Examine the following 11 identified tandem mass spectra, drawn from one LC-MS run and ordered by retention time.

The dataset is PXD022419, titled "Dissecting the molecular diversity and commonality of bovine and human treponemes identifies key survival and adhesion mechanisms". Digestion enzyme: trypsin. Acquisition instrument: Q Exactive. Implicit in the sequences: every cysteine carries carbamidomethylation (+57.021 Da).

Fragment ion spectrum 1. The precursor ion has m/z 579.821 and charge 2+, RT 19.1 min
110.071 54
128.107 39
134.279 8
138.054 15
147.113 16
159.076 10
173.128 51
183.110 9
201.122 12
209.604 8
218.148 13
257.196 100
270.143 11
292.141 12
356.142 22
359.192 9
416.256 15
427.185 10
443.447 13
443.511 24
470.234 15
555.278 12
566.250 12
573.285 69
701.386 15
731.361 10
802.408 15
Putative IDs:
1. VTSAVKPEEAK - 99%
PTMs: none
Calculated monoisotopic mass: 1157.6292 Da
Intensity explained: 40%
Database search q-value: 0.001
Neutral mass: 1157.627 Da
Ions assigned:
110.071 54 n/a
128.107 39 n/a
134.279 8 n/a
138.054 15 n/a
147.113 16 y(1)+
159.076 10 n/a
173.128 51 a(2)+
183.110 9 b(2)-H2O+
201.122 12 b(2)+
209.604 8 n/a
218.148 13 y(2)+
257.196 100 n/a
270.143 11 b(3)-H2O+
292.141 12 n/a
356.142 22 internal PEE
359.192 9 b(4)+
416.256 15 n/a
427.185 10 n/a
443.447 13 n/a
443.511 24 n/a
470.234 15 n/a
555.278 12 y(5)-H2O+
566.250 12 n/a
573.285 69 y(5)+
701.386 15 y(6)+
731.361 10 n/a
802.408 15 n/a

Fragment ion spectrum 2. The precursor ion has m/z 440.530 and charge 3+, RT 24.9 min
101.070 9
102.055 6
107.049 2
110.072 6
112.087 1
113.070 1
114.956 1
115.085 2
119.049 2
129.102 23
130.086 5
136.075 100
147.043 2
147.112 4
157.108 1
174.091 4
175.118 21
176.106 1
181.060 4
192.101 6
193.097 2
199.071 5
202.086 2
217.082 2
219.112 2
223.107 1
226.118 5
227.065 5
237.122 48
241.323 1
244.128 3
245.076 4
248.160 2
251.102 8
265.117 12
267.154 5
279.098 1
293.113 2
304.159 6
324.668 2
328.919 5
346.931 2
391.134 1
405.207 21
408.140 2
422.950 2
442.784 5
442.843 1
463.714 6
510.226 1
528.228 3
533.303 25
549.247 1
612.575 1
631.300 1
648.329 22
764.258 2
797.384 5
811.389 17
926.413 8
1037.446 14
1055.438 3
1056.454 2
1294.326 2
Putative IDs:
1. TYEDYDKTER - 99%
PTMs: none
Calculated monoisotopic mass: 1318.5677 Da
Intensity explained: 73%
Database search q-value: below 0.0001
Neutral mass: 1318.568 Da
Ions assigned:
101.070 9 n/a
102.055 6 imm E
107.049 2 n/a
110.072 6 n/a
112.087 1 imm R-NH3
113.070 1 n/a
114.956 1 n/a
115.085 2 n/a
119.049 2 n/a
129.102 23 n/a
130.086 5 n/a
136.075 100 imm Y
147.043 2 n/a
147.112 4 n/a
157.108 1 y(1)-H2O+
174.091 4 n/a
175.118 21 y(1)+
176.106 1 n/a
181.060 4 n/a
192.101 6 n/a
193.097 2 n/a
199.071 5 n/a
202.086 2 n/a
217.082 2 internal ED-CO
219.112 2 n/a
223.107 1 n/a
226.118 5 n/a
227.065 5 internal ED-H2O
237.122 48 a(2)+
241.323 1 n/a
244.128 3 internal DK
245.076 4 internal ED
248.160 2 n/a
251.102 8 internal DY-CO
265.117 12 b(2)+
267.154 5 y(4)++
279.098 1 internal DY
293.113 2 internal YE
304.159 6 y(2)+
324.668 2 y(5)++
328.919 5 n/a
346.931 2 n/a
391.134 1 n/a
405.207 21 y(3)+
408.140 2 internal YED
422.950 2 n/a
442.784 5 n/a
442.843 1 n/a
463.714 6 y(7)++
510.226 1 n/a
528.228 3 y(8)++
533.303 25 y(4)+
549.247 1 n/a
612.575 1 n/a
631.300 1 y(5)-NH3+
648.329 22 y(5)+
764.258 2 n/a
797.384 5 n/a
811.389 17 y(6)+
926.413 8 y(7)+
1037.446 14 y(8)-H2O+
1055.438 3 n/a
1056.454 2 n/a
1294.326 2 n/a

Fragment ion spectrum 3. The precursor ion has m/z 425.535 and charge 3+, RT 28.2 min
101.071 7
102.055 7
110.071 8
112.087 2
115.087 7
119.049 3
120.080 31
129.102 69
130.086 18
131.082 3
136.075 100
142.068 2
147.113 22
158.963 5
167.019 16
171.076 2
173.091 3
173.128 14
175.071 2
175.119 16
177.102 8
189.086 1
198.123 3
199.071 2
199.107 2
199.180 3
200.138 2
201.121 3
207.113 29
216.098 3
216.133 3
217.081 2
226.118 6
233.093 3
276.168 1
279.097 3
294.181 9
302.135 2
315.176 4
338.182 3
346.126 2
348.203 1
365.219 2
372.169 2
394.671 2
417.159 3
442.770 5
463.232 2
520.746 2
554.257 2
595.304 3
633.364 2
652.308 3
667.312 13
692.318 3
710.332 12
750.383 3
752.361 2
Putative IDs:
1. AYDSKDTEAFK - 99%
PTMs: none
Calculated monoisotopic mass: 1273.5826 Da
Intensity explained: 67%
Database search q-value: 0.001
Neutral mass: 1273.583 Da
Ions assigned:
101.071 7 n/a
102.055 7 imm E
110.071 8 n/a
112.087 2 n/a
115.087 7 n/a
119.049 3 n/a
120.080 31 imm F
129.102 69 y(1)-H2O+
130.086 18 y(1)-NH3+
131.082 3 n/a
136.075 100 imm Y
142.068 2 n/a
147.113 22 y(1)+
158.963 5 n/a
167.019 16 n/a
171.076 2 n/a
173.091 3 n/a
173.128 14 n/a
175.071 2 n/a
175.119 16 n/a
177.102 8 n/a
189.086 1 internal DT-CO
198.123 3 internal SK-H2O
199.071 2 internal DT-H2O
199.107 2 n/a
199.180 3 n/a
200.138 2 n/a
201.121 3 n/a
207.113 29 a(2)+
216.098 3 n/a
216.133 3 internal SK
217.081 2 internal DT
226.118 6 n/a
233.093 3 n/a
276.168 1 y(2)-H2O+
279.097 3 internal YD
294.181 9 y(2)+
302.135 2 internal TEA
315.176 4 n/a
338.182 3 n/a
346.126 2 internal DTE
348.203 1 n/a
365.219 2 y(3)+
372.169 2 n/a
394.671 2 n/a
417.159 3 internal DTEA
442.770 5 n/a
463.232 2 y(8)++
520.746 2 y(9)++
554.257 2 n/a
595.304 3 y(5)+
633.364 2 n/a
652.308 3 n/a
667.312 13 n/a
692.318 3 y(6)-H2O+
710.332 12 y(6)+
750.383 3 n/a
752.361 2 n/a

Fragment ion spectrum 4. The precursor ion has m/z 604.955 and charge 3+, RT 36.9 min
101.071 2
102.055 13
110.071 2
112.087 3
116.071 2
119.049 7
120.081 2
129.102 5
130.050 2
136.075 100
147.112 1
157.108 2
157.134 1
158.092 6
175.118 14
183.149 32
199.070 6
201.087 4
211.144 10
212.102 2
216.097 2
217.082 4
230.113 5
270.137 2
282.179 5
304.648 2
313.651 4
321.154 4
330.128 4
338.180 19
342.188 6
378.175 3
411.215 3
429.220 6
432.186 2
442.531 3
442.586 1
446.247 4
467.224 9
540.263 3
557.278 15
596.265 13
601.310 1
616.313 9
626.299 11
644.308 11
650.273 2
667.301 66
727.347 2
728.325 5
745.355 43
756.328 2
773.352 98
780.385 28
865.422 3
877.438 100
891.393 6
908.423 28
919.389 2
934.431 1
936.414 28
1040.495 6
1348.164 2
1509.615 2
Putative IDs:
1. RGQSQSEYPIAEEYR - 99%
PTMs: none
Calculated monoisotopic mass: 1811.8438 Da
Intensity explained: 92%
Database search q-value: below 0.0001
Neutral mass: 1811.843 Da
Ions assigned:
101.071 2 imm Q
102.055 13 imm E
110.071 2 n/a
112.087 3 imm R-NH3
116.071 2 n/a
119.049 7 n/a
120.081 2 n/a
129.102 5 n/a
130.050 2 n/a
136.075 100 imm Y
147.112 1 n/a
157.108 2 y(1)-H2O+
157.134 1 n/a
158.092 6 y(1)-NH3+
175.118 14 y(1)+
183.149 32 internal PI-CO
199.070 6 internal SE-H2O
201.087 4 internal AE
211.144 10 internal PI
212.102 2 n/a
216.097 2 internal QS
217.082 4 internal SE
230.113 5 n/a
270.137 2 b(5)-H2O++
282.179 5 internal PIA
304.648 2 n/a
313.651 4 b(6)-H2O++
321.154 4 y(2)-NH3+
330.128 4 internal AEE
338.180 19 y(2)+
342.188 6 b(3)+
378.175 3 b(7)-H2O++
411.215 3 n/a
429.220 6 b(4)+
432.186 2 n/a
442.531 3 n/a
442.586 1 n/a
446.247 4 n/a
467.224 9 y(3)+
540.263 3 internal PIAEE
557.278 15 b(5)+
596.265 13 y(4)+
601.310 1 n/a
616.313 9 a(6)+
626.299 11 b(6)-H2O+
644.308 11 b(6)+
650.273 2 y(5)-NH3+
667.301 66 y(5)+
727.347 2 n/a
728.325 5 n/a
745.355 43 a(7)+
756.328 2 b(7)-NH3+
773.352 98 b(7)+
780.385 28 y(6)+
865.422 3 n/a
877.438 100 y(7)+
891.393 6 n/a
908.423 28 a(8)+
919.389 2 b(8)-NH3+
934.431 1 n/a
936.414 28 b(8)+
1040.495 6 y(8)+
1348.164 2 n/a
1509.615 2 n/a

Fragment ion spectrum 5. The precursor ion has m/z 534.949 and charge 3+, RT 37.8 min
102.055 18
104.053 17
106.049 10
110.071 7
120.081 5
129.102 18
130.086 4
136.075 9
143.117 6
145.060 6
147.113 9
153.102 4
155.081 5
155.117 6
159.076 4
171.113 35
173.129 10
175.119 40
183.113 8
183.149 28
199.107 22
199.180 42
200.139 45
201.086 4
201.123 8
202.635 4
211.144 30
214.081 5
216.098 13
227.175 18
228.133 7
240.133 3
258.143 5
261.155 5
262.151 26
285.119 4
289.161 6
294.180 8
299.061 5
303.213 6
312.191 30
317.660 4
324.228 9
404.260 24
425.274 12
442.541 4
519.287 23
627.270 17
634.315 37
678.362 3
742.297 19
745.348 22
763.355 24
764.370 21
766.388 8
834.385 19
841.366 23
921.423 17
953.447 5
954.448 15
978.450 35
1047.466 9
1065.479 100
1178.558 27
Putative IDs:
1. TPLIISGSAEDDTKR - 99%
PTMs: none
Calculated monoisotopic mass: 1601.8261 Da
Intensity explained: 69%
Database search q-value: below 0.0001
Neutral mass: 1601.825 Da
Ions assigned:
102.055 18 imm E
104.053 17 n/a
106.049 10 n/a
110.071 7 n/a
120.081 5 n/a
129.102 18 n/a
130.086 4 n/a
136.075 9 n/a
143.117 6 n/a
145.060 6 internal SG
147.113 9 n/a
153.102 4 n/a
155.081 5 n/a
155.117 6 n/a
159.076 4 internal SA
171.113 35 a(2)+
173.129 10 internal IS-CO
175.119 40 y(1)+
183.113 8 internal IS-H2O
183.149 28 internal PL-CO
199.107 22 b(2)+
199.180 42 internal LI-CO
200.139 45 n/a
201.086 4 internal AE
201.123 8 internal IS
202.635 4 y(3)++
211.144 30 internal PL
214.081 5 n/a
216.098 13 internal GSA
227.175 18 internal LI
228.133 7 n/a
240.133 3 internal ISG-H2O
258.143 5 internal ISG
261.155 5 n/a
262.151 26 n/a
285.119 4 n/a
289.161 6 n/a
294.180 8 b(3)-H2O+
299.061 5 n/a
303.213 6 y(2)+
312.191 30 b(3)+
317.660 4 y(5)++
324.228 9 internal PLI
404.260 24 y(3)+
425.274 12 b(4)+
442.541 4 n/a
519.287 23 y(4)+
627.270 17 n/a
634.315 37 y(5)+
678.362 3 n/a
742.297 19 n/a
745.348 22 y(6)-H2O+
763.355 24 y(6)+
764.370 21 n/a
766.388 8 n/a
834.385 19 y(7)+
841.366 23 n/a
921.423 17 y(8)+
953.447 5 n/a
954.448 15 n/a
978.450 35 y(9)+
1047.466 9 y(10)-H2O+
1065.479 100 y(10)+
1178.558 27 y(11)+
Probable co-eluting peptide: NLVDSYDSR, charge 2, m/z 534.75; its peaks: 228.133 (b(2)+); 262.151 (y(2)+); 627.270 (y(5)+); 742.297 (y(6)+); 841.366 (y(7)+); 954.448 (y(8)+)

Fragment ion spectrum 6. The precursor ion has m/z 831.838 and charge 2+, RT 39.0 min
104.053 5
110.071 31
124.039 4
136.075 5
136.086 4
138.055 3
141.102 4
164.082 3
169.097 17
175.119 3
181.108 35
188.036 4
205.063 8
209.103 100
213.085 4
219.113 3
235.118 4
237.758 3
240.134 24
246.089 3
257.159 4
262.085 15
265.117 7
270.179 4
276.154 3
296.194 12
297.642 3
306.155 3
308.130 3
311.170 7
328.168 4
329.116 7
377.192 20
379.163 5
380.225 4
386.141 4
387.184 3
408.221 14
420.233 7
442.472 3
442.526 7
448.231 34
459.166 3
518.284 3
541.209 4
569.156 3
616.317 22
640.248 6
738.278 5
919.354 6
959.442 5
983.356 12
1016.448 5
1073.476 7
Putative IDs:
1. HAPAAPAPDMGGM[+15.9949]GGM[+15.9949]Y - 99%
PTMs: oxidation on M13 and oxidation on M16
Calculated monoisotopic mass: 1661.6636 Da
Intensity explained: 79%
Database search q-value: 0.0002
Neutral mass: 1661.661 Da
Ions assigned:
104.053 5 imm M
110.071 31 imm H
124.039 4 n/a
136.075 5 imm Y
136.086 4 n/a
138.055 3 n/a
141.102 4 internal AP-CO
164.082 3 n/a
169.097 17 internal AP
175.119 3 n/a
181.108 35 a(2)+
188.036 4 n/a
205.063 8 internal GM[+15.9949]
209.103 100 b(2)+
213.085 4 internal PD
219.113 3 n/a
235.118 4 n/a
237.758 3 n/a
240.134 24 internal APA
246.089 3 internal MGG
257.159 4 n/a
262.085 15 internal GGM[+15.9949]
265.117 7 y(2)-CH4SO+
270.179 4 n/a
276.154 3 n/a
296.194 12 n/a
297.642 3 n/a
306.155 3 b(3)+
308.130 3 n/a
311.170 7 internal APAA
328.168 4 n/a
329.116 7 y(2)+
377.192 20 b(4)+
379.163 5 y(4)-CH4SO+
380.225 4 n/a
386.141 4 y(3)+
387.184 3 n/a
408.221 14 internal PAAPA
420.233 7 a(5)+
442.472 3 n/a
442.526 7 n/a
448.231 34 b(5)+
459.166 3 n/a
518.284 3 n/a
541.209 4 n/a
569.156 3 n/a
616.317 22 b(7)+
640.248 6 n/a
738.278 5 n/a
919.354 6 n/a
959.442 5 b(10)+
983.356 12 y(10)-CH4SO+
1016.448 5 b(11)+
1073.476 7 b(12)+

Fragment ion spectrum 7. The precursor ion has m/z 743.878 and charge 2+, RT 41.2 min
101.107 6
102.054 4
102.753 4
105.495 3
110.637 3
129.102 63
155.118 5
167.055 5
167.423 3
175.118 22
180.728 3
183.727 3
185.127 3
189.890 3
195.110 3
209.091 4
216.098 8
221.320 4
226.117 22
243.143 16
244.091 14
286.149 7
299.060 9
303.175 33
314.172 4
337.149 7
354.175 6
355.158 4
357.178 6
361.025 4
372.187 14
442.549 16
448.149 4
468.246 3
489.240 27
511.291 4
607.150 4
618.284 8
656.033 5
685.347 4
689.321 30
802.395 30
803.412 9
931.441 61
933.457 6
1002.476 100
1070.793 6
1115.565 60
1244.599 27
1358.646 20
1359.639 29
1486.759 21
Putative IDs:
1. KNELAELAEGEQR - 99%
PTMs: none
Calculated monoisotopic mass: 1485.7423 Da
Intensity explained: 73%
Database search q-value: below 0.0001
Neutral mass: 1485.741 Da
Ions assigned:
101.107 6 a(1)+
102.054 4 imm E
102.753 4 n/a
105.495 3 n/a
110.637 3 n/a
129.102 63 n/a
155.118 5 n/a
167.055 5 n/a
167.423 3 n/a
175.118 22 y(1)+
180.728 3 n/a
183.727 3 n/a
185.127 3 internal LA
189.890 3 n/a
195.110 3 n/a
209.091 4 n/a
216.098 8 internal NE-CO
221.320 4 n/a
226.117 22 b(2)-NH3+
243.143 16 b(2)+
244.091 14 internal NE
286.149 7 y(2)-NH3+
299.060 9 n/a
303.175 33 y(2)+
314.172 4 internal ELA
337.149 7 n/a
354.175 6 b(3)-H2O+
355.158 4 b(3)-NH3+
357.178 6 n/a
361.025 4 n/a
372.187 14 b(3)+
442.549 16 n/a
448.149 4 n/a
468.246 3 b(4)-NH3+
489.240 27 y(4)+
511.291 4 n/a
607.150 4 n/a
618.284 8 y(5)+
656.033 5 n/a
685.347 4 b(6)+
689.321 30 y(6)+
802.395 30 y(7)+
803.412 9 n/a
931.441 61 y(8)+
933.457 6 n/a
1002.476 100 y(9)+
1070.793 6 n/a
1115.565 60 y(10)+
1244.599 27 y(11)+
1358.646 20 y(12)+
1359.639 29 y(12)+ 13C
1486.759 21 n/a

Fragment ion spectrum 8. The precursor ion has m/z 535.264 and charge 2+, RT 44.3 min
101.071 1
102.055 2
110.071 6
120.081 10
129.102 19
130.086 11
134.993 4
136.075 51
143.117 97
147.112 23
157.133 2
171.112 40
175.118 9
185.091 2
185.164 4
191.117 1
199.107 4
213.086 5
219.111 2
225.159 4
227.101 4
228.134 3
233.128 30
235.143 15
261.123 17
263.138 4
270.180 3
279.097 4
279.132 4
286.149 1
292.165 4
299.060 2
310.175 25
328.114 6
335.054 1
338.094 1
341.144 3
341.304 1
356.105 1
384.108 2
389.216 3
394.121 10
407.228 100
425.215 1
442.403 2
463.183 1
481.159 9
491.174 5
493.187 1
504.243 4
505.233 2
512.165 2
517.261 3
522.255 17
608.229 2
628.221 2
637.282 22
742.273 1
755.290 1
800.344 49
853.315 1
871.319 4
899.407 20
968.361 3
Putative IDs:
1. GLVYDDPYK - 99%
PTMs: none
Calculated monoisotopic mass: 1068.5128 Da
Intensity explained: 85%
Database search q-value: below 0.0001
Neutral mass: 1068.513 Da
Ions assigned:
101.071 1 n/a
102.055 2 n/a
110.071 6 n/a
120.081 10 n/a
129.102 19 y(1)-H2O+
130.086 11 y(1)-NH3+
134.993 4 n/a
136.075 51 imm Y
143.117 97 a(2)+
147.112 23 y(1)+
157.133 2 n/a
171.112 40 b(2)+
175.118 9 n/a
185.091 2 internal DP-CO
185.164 4 n/a
191.117 1 n/a
199.107 4 n/a
213.086 5 internal DP
219.111 2 n/a
225.159 4 n/a
227.101 4 n/a
228.134 3 n/a
233.128 30 internal PY-CO
235.143 15 internal VY-CO
261.123 17 internal PY
263.138 4 internal VY
270.180 3 b(3)+
279.097 4 internal YD
279.132 4 n/a
286.149 1 n/a
292.165 4 y(2)-H2O+
299.060 2 n/a
310.175 25 y(2)+
328.114 6 internal DDP
335.054 1 n/a
338.094 1 n/a
341.144 3 n/a
341.304 1 n/a
356.105 1 n/a
384.108 2 n/a
389.216 3 y(3)-H2O+
394.121 10 internal YDD
407.228 100 y(3)+
425.215 1 n/a
442.403 2 n/a
463.183 1 n/a
481.159 9 n/a
491.174 5 internal YDDP
493.187 1 n/a
504.243 4 y(4)-H2O+
505.233 2 y(4)-NH3+
512.165 2 n/a
517.261 3 n/a
522.255 17 y(4)+
608.229 2 n/a
628.221 2 n/a
637.282 22 y(5)+
742.273 1 n/a
755.290 1 n/a
800.344 49 y(6)+
853.315 1 n/a
871.319 4 n/a
899.407 20 y(7)+
968.361 3 n/a

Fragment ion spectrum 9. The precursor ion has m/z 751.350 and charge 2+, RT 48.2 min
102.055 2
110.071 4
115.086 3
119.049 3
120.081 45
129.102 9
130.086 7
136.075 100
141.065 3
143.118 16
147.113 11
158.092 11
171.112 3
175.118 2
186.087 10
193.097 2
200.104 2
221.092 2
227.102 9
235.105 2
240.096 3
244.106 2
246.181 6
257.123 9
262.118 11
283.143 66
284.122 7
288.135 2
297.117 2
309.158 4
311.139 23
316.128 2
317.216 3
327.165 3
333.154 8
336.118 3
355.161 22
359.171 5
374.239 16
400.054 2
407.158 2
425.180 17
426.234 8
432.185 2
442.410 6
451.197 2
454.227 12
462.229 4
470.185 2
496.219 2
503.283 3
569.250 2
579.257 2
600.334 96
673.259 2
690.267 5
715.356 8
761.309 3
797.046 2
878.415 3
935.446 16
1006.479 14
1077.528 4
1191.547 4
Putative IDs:
1. YFNAAGYDPEGAVK - 99%
PTMs: none
Calculated monoisotopic mass: 1500.6885 Da
Intensity explained: 88%
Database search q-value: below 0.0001
Neutral mass: 1500.685 Da
Ions assigned:
102.055 2 imm E
110.071 4 n/a
115.086 3 n/a
119.049 3 n/a
120.081 45 imm F
129.102 9 y(1)-H2O+
130.086 7 y(1)-NH3+
136.075 100 imm Y
141.065 3 n/a
143.118 16 internal AV-CO
147.113 11 y(1)+
158.092 11 internal NA-CO
171.112 3 internal AV
175.118 2 n/a
186.087 10 internal NA
193.097 2 internal GY-CO
200.104 2 internal AAG
221.092 2 internal GY
227.102 9 internal PE
235.105 2 n/a
240.096 3 n/a
244.106 2 n/a
246.181 6 y(2)+
257.123 9 internal NAA
262.118 11 internal FN
283.143 66 a(2)+
284.122 7 internal PEG
288.135 2 n/a
297.117 2 n/a
309.158 4 n/a
311.139 23 b(2)+
316.128 2 n/a
317.216 3 y(3)+
327.165 3 n/a
333.154 8 internal FNA
336.118 3 internal GYD
355.161 22 internal PEGA
359.171 5 n/a
374.239 16 y(4)+
400.054 2 n/a
407.158 2 internal AGYD
425.180 17 b(3)+
426.234 8 n/a
432.185 2 n/a
442.410 6 n/a
451.197 2 n/a
454.227 12 internal PEGAV
462.229 4 n/a
470.185 2 n/a
496.219 2 b(4)+
503.283 3 y(5)+
569.250 2 n/a
579.257 2 n/a
600.334 96 y(6)+
673.259 2 n/a
690.267 5 n/a
715.356 8 y(7)+
761.309 3 n/a
797.046 2 n/a
878.415 3 y(8)+
935.446 16 y(9)+
1006.479 14 y(10)+
1077.528 4 y(11)+
1191.547 4 y(12)+

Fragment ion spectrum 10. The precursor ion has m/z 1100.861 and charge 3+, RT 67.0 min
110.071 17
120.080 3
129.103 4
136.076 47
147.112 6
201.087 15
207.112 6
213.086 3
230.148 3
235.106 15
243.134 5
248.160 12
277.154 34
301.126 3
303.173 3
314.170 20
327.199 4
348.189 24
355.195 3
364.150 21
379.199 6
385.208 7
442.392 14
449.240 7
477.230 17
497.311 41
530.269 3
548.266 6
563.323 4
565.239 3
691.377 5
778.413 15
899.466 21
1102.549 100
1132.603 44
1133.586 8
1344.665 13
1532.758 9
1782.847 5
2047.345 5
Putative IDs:
1. IYAELAGYGGSSDAYHLTSPDPSGISGALAMTK - 90%
PTMs: none
Calculated monoisotopic mass: 3299.5656 Da
Intensity explained: 63%
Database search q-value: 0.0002
Neutral mass: 3299.561 Da
Ions assigned:
110.071 17 imm H
120.080 3 n/a
129.103 4 y(1)-H2O+
136.076 47 imm Y
147.112 6 y(1)+
201.087 15 internal AE
207.112 6 internal YA-CO
213.086 3 internal PD
230.148 3 y(2)-H2O+
235.106 15 internal YA
243.134 5 internal EL
248.160 12 y(2)+
277.154 34 b(2)+
301.126 3 internal YH
303.173 3 n/a
314.170 20 internal AEL
327.199 4 n/a
348.189 24 b(3)+
355.195 3 internal PSGI
364.150 21 internal YAE
379.199 6 y(3)+
385.208 7 internal AELA
442.392 14 n/a
449.240 7 a(4)+
477.230 17 b(4)+
497.311 41 n/a
530.269 3 n/a
548.266 6 n/a
563.323 4 y(5)+
565.239 3 n/a
691.377 5 y(7)+
778.413 15 y(8)+
899.466 21 n/a
1102.549 100 n/a
1132.603 44 y(12)+
1133.586 8 n/a
1344.665 13 y(14)+
1532.758 9 y(16)+
1782.847 5 n/a
2047.345 5 n/a

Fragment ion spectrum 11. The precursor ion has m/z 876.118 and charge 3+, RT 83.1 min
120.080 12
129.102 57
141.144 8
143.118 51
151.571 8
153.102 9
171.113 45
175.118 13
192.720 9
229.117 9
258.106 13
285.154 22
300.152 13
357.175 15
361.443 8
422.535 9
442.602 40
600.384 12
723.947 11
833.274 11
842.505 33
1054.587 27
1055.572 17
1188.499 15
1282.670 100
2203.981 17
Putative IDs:
1. GLADLAEGVQMMKPMPDLEALLQR - 90%
PTMs: none
Calculated monoisotopic mass: 2625.3329 Da
Intensity explained: 62%
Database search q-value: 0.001
Neutral mass: 2625.332 Da
Ions assigned:
120.080 12 n/a
129.102 57 n/a
141.144 8 n/a
143.118 51 a(2)+
151.571 8 n/a
153.102 9 b(2)-H2O+
171.113 45 b(2)+
175.118 13 y(1)+
192.720 9 n/a
229.117 9 internal DL
258.106 13 internal AEG
285.154 22 internal GVQ
300.152 13 internal LAD
357.175 15 b(4)+
361.443 8 n/a
422.535 9 n/a
442.602 40 n/a
600.384 12 y(5)+
723.947 11 n/a
833.274 11 n/a
842.505 33 y(7)+
1054.587 27 y(9)+
1055.572 17 n/a
1188.499 15 n/a
1282.670 100 y(11)+
2203.981 17 n/a